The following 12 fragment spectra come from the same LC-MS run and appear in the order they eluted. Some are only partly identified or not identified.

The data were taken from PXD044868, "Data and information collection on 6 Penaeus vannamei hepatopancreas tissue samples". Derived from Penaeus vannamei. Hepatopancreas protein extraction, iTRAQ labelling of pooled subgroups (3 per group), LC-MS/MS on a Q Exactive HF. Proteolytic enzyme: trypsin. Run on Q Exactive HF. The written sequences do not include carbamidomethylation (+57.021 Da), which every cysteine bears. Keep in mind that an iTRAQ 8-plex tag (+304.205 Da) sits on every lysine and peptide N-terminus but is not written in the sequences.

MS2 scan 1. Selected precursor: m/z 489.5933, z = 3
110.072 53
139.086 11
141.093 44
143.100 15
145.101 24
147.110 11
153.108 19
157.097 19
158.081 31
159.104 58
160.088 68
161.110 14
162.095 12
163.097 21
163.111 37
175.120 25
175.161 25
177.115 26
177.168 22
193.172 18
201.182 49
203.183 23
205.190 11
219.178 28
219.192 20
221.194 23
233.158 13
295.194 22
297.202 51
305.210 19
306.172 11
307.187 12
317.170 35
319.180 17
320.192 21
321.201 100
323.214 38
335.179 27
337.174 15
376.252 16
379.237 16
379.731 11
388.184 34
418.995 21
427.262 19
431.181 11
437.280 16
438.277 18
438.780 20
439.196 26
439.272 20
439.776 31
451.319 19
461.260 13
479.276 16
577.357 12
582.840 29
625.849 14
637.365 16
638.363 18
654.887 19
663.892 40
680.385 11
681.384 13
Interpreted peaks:
  175.120 y1 +R
  479.276 b2 +SS
  461.260 b2-H2O
  110.072 imm(H)
Potential peptides:
- SSLPAHEHER	0.60

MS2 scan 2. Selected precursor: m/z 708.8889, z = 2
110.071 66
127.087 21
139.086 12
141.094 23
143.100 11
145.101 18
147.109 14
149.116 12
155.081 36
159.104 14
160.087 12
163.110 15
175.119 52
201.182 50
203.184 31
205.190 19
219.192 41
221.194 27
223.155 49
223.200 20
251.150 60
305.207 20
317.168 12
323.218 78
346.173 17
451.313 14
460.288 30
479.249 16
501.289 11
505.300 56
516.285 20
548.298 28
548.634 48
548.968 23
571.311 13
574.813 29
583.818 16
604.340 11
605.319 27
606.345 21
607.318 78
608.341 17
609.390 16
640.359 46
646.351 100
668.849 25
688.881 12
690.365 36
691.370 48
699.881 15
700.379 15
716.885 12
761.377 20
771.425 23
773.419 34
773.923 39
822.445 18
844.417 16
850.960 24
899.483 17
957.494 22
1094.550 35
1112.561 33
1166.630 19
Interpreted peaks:
  175.119 y1 +R
  460.288 y4 +IAT
  646.351 y6 +GE
  761.377 y7 +D
  771.425 b4
  957.494 b6 +GE
  479.249 b6^2+
  571.311 b8^2+ +IA
  844.417 y8-H2O
  699.881 prec-H2O^2+
  700.379 prec-NH3^2+
  110.071 imm(H)
Potential peptides:
- HLTDGEIATR	0.95

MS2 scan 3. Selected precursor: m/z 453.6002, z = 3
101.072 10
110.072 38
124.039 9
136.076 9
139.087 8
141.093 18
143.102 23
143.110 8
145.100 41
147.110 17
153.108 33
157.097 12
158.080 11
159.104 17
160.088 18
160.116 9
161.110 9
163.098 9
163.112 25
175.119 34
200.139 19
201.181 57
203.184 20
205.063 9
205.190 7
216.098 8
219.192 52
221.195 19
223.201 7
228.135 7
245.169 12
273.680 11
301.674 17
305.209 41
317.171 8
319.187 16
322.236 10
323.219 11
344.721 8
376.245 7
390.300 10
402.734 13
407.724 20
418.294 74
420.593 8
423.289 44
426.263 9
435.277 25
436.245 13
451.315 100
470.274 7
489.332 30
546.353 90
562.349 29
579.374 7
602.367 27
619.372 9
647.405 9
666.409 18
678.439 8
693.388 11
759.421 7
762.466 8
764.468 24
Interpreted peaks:
  451.315 y1 +K
  579.374 y2 +Q
  666.409 y3 +S
  418.294 b1 +L
  489.332 b2 +A
  546.353 b3 +G
  693.388 b4 +M[Oxidation]
  562.349 y2-NH3
  390.300 a1
  101.072 imm(Q)
  305.209 intact tag
Potential peptides:
- LAGM[Oxidation]SQK	0.99

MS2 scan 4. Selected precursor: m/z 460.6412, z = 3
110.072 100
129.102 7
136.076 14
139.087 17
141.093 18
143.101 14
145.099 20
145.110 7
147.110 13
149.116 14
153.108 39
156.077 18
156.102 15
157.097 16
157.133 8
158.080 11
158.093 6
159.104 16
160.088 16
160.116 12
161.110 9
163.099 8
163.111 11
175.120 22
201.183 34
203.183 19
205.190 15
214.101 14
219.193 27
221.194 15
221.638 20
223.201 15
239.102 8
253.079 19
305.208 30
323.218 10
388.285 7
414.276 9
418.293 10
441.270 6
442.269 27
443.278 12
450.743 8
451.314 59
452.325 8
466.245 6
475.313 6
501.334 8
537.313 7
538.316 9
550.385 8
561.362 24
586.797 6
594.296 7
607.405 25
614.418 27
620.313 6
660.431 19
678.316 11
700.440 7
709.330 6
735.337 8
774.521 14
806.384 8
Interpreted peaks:
  451.314 y1 +K
  550.385 y2 +V
  607.405 y3 +G
  418.293 b1 +L
  660.431 b3 +LE
Potential peptides:
- LLELGVK	0.90

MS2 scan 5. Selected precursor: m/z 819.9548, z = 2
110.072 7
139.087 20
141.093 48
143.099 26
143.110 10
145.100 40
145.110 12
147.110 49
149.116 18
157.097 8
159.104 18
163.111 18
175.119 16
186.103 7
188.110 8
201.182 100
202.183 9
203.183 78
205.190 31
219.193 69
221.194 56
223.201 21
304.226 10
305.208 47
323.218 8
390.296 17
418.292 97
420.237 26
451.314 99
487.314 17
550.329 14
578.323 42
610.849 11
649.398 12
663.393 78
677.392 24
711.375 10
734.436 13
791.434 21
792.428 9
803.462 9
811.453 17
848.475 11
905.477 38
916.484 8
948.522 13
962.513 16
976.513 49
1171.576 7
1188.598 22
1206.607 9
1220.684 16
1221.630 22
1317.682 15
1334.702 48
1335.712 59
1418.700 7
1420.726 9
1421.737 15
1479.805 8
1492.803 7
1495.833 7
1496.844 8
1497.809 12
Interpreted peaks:
  451.314 y1 +K
  663.393 y3 +PD
  734.436 y4 +A
  848.475 y5 +N
  962.513 y6 +N
  1221.630 y8 +CV
  418.292 b1 +L
  578.323 b2 +C
  677.392 b3 +V
  791.434 b4 +N
  905.477 b5 +N
  976.513 b6 +A
  1188.598 b8 +PD
  1171.576 b8-NH3
  390.296 a1
  550.329 a2
  649.398 a3
  948.522 a6
  811.453 prec-NH3^2+
Potential peptides:
- LCVNNAPDK	0.99

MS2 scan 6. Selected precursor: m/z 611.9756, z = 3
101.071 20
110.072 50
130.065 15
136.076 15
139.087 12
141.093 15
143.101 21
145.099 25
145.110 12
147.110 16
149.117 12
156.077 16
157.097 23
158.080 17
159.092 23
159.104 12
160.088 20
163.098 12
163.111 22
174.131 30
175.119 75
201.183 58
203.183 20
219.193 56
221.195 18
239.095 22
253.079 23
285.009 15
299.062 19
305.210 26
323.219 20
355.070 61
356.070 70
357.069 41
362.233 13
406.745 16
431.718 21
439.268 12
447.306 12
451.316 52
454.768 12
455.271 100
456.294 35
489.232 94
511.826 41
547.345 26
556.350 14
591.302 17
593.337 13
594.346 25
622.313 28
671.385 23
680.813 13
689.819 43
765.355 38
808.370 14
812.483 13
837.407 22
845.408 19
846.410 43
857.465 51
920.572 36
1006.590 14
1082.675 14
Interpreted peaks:
  175.119 y1 +R
  456.294 y4 +PLA
  671.385 y6 +SQ
  857.465 y7 +W
  622.313 y10^2+ +RDD
  362.233 b1 +G
  591.302 b3 +ND
  431.718 b5^2+ +RD
  489.232 b6^2+ +D
  689.819 b9^2+ +WSQ
  439.268 y4-NH3
  845.408 b5-NH3
  680.813 b9-H2O^2+
  101.071 imm(Q)
  159.092 imm(W)
Potential peptides:
- GNDRDDWSQPLAR	0.99

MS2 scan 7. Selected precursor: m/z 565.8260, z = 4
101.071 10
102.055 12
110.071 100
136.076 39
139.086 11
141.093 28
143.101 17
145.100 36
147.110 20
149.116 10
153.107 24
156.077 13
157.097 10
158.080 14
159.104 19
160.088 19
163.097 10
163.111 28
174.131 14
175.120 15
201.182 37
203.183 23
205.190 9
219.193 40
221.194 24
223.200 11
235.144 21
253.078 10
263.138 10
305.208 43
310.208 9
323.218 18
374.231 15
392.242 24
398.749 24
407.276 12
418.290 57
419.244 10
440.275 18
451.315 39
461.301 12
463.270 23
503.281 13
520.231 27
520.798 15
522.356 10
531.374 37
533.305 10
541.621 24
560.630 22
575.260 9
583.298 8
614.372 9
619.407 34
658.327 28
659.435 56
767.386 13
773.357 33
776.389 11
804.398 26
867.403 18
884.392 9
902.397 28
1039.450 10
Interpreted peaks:
  451.315 y1 +K
  522.356 y2 +A
  619.407 y3 +P
  310.208 y3^2+
  392.242 b1 +S
  804.398 b5
  461.301 a2
  102.055 imm(E)
  136.076 imm(Y)
Potential peptides:
- SPEGEIEYKPAK	0.90

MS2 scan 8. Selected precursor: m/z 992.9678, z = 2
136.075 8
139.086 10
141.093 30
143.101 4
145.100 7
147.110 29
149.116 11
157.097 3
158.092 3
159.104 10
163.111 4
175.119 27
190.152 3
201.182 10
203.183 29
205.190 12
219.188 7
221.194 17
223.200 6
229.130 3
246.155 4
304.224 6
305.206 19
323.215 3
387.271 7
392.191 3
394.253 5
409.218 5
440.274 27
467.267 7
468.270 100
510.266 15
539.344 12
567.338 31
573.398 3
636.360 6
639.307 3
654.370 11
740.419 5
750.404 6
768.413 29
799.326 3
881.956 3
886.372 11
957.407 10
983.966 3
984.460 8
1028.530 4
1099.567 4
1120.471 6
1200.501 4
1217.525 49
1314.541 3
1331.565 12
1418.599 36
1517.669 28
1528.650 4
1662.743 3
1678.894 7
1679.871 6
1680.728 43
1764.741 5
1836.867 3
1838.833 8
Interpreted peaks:
  175.119 y1 +R
  246.155 y2 +A
  409.218 y3 +Y
  510.266 y4 +T
  639.307 y5 +E
  886.372 y7 +SC
  957.407 y8 +A
  1120.471 y9 +Y
  1217.525 y10 +P
  1331.565 y11 +N
  1418.599 y12 +S
  1517.669 y13 +V
  468.270 b1 +Y
  567.338 b2 +V
  654.370 b3 +S
  768.413 b4 +N
  1028.530 b6 +PY
  1099.567 b7 +A
  158.092 y1-NH3
  229.130 y2-NH3
  392.191 y3-NH3
  1200.501 y10-NH3
  1314.541 y11-NH3
  636.360 b3-H2O
  750.404 b4-H2O
  440.274 a1
  539.344 a2
  740.419 a4
  983.966 prec-H2O^2+
  984.460 prec-NH3^2+
  136.075 imm(Y)
Potential peptides:
- YVSNPYASCETYAR	0.99

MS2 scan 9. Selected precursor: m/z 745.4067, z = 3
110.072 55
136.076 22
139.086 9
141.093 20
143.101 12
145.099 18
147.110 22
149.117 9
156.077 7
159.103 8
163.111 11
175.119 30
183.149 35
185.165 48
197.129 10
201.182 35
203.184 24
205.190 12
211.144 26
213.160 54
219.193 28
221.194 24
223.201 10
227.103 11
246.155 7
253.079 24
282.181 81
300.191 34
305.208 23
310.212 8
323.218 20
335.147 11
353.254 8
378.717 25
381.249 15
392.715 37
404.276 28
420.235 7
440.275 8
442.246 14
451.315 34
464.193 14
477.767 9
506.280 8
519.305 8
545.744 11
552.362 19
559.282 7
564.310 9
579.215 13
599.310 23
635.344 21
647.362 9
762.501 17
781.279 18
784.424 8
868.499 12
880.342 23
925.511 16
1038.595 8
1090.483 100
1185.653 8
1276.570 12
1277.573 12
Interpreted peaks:
  175.119 y1 +R
  246.155 y2 +A
  559.282 y5 +SPE
  868.499 y8 +PVI
  925.511 y9 +G
  1038.595 y10 +L
  404.276 b1 +V
  110.072 imm(H)
Potential peptides:
- VNAGHVAGADLGPVISPEAR	0.90

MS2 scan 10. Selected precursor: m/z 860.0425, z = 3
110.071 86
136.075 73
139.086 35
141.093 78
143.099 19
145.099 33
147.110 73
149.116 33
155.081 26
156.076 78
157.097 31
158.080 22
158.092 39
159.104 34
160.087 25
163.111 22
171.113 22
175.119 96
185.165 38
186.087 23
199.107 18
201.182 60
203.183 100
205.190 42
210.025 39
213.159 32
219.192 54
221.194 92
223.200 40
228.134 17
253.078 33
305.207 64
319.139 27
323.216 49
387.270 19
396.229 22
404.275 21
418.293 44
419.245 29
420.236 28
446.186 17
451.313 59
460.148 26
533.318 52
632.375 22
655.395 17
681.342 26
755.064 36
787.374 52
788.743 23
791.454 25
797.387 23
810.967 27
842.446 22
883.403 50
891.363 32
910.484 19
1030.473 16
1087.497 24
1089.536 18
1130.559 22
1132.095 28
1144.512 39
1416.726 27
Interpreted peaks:
  156.076 y1 +H
  319.139 y2 +Y
  891.363 y7
  446.186 y7^2+
  681.342 b3 +NFD
  883.403 b5 +SD
  1030.473 b6 +F
  1087.497 b7 +G
  1144.512 b8 +G
  110.071 imm(H)
  136.075 imm(Y)
Potential peptides:
- NFDSDFGGPGTSNSPCSDIYH	0.90

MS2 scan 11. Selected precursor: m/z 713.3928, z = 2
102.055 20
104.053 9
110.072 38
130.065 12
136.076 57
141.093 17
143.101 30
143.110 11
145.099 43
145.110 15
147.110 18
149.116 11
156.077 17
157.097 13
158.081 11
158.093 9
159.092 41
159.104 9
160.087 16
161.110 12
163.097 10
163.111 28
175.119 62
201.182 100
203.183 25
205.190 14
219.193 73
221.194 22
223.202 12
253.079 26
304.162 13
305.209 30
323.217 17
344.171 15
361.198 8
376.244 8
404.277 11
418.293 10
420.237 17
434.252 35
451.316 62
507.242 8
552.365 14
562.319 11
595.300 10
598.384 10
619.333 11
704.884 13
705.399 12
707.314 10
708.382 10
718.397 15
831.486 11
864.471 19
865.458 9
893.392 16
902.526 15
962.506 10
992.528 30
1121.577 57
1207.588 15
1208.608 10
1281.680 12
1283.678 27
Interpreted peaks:
  175.119 y1 +R
  361.198 y2 +W
  595.300 y4 +AY
  708.382 y5 +L
  864.471 y7 +GV
  992.528 y8 +Q
  434.252 b1 +E
  562.319 b2 +Q
  619.333 b3 +G
  718.397 b4 +V
  831.486 b5 +L
  902.526 b6 +A
  158.093 y1-NH3
  344.171 y2-NH3
  704.884 prec-NH3^2+
  102.055 imm(E)
  136.076 imm(Y)
  159.092 imm(W)
Potential peptides:
- EQGVLAYWR	0.99

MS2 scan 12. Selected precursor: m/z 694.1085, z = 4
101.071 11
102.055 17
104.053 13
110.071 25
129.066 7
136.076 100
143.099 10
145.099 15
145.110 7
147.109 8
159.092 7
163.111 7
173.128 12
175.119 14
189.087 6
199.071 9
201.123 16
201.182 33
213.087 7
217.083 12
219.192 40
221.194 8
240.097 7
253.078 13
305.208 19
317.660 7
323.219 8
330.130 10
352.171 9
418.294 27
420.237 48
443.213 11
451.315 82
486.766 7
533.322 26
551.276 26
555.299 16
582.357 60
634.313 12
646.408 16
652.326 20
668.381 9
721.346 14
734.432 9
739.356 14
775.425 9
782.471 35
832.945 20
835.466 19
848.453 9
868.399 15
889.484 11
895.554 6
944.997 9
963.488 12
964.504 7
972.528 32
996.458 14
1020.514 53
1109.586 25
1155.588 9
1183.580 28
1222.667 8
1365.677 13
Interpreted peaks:
  175.119 y1 +R
  835.466 y7
  972.528 y8 +H
  486.766 y8^2+
  1109.586 y9 +H
  555.299 y9^2+
  1222.667 y10 +L
  668.381 y11^2+ +L
  775.425 y13^2+ +DV
  832.945 y14^2+ +D
  889.484 y15^2+ +L
  420.237 b1 +D
  551.276 b2 +M
  652.326 b3 +T
  739.356 b4 +S
  868.399 b5 +E
  996.458 b6 +Q
  1020.514 b15^2+
  944.997 y16-NH3^2+
  634.313 b3-H2O
  721.346 b4-H2O
  330.130 int DDV
  443.213 int LDDV
  101.071 imm(Q)
  102.055 imm(E)
  104.053 imm(M)
  110.071 imm(H)
Potential peptides:
- DMTSEQLDDVLLHHTEIVFAR	0.99